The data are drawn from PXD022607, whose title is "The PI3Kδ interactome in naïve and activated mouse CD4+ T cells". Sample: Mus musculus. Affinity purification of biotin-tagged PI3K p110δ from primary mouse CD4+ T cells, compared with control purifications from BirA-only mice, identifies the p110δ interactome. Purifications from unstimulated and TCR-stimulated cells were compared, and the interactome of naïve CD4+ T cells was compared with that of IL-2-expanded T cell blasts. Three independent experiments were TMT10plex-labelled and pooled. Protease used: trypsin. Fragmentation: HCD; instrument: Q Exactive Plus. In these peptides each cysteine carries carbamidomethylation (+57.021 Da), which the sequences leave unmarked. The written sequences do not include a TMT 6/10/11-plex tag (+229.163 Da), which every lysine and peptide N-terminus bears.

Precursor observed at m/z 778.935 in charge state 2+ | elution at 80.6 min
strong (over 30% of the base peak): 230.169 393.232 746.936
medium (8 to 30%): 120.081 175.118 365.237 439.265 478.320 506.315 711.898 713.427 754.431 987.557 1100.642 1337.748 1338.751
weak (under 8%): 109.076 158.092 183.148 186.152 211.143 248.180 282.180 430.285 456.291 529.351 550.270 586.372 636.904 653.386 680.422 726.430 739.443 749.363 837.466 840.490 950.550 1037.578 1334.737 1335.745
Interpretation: YIFTM(+15.99)LSPLAR
Assignment confidence: confident, 99%
Close rivals: nothing close
Modified residues: oxidation on M5
Chemical formula: C70[13C]4H118N15[15N]O18S
Matched intensity: 75%
Cleavages seen: 6 of 10
From protein: DNA topoisomerase 2-alpha (Top2a, Q01320)
Species: Mus musculus
Precursor neutral mass: 1555.855 Da
Stretches of unproven order: M5-S7, P8-A10
Labelled peaks: 120.081 is imm(F); 158.092 is y1-NH3; 175.118 is y1; 230.169 is cleaved tag; 282.180 is internal PLA; 365.237 is a1; 393.232 is b1; 439.265 is y4-NH3; 456.291 is y4; 478.320 is a2; 506.315 is b2; 653.386 is b3; 739.443 is y7-CH4SO; 746.936 is prec-CH4SO^2; 754.431 is b4; 837.466 is b5-CH4SO; 840.490 is y8-CH4SO; 950.550 is b6-CH4SO; 987.557 is y9-CH4SO; 1037.578 is b7-CH4SO; 1100.642 is y10-CH4SO